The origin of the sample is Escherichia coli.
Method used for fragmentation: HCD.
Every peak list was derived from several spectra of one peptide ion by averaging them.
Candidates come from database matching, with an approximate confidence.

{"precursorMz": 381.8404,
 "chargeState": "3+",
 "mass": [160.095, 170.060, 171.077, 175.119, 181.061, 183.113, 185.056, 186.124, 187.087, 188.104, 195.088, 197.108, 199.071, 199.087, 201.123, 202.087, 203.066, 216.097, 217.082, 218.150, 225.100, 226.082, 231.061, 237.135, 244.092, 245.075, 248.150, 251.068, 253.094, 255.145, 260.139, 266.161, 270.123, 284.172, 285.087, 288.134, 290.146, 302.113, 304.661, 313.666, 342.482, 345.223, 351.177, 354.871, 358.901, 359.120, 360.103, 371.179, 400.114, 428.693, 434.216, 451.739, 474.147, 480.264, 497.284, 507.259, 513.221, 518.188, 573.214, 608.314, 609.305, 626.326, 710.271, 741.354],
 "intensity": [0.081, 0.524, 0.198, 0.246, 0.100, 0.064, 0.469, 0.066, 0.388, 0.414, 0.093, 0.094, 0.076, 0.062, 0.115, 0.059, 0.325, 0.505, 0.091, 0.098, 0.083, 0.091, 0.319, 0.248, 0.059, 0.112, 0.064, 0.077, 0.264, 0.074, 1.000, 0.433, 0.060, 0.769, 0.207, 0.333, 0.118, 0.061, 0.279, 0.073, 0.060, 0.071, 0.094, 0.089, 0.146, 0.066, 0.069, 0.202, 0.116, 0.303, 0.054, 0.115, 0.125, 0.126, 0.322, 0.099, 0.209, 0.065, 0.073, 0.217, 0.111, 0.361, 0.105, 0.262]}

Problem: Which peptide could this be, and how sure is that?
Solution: TWDDENVHK (0.99)

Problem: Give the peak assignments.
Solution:
260.139  a2
284.172  y2
266.161  y2-H2O
626.326  y5
288.134  b2
497.284  y4
428.693  y7^2
304.661  y5-H2O^2
741.354  y6
608.314  y5-H2O
513.221  y8-NH3^2
371.179  y6^2
474.147  int DDEN
351.177  int NVH
313.666  y5^2
360.103  int DDE
359.120  int DEN
518.188  b4
270.123  b2-H2O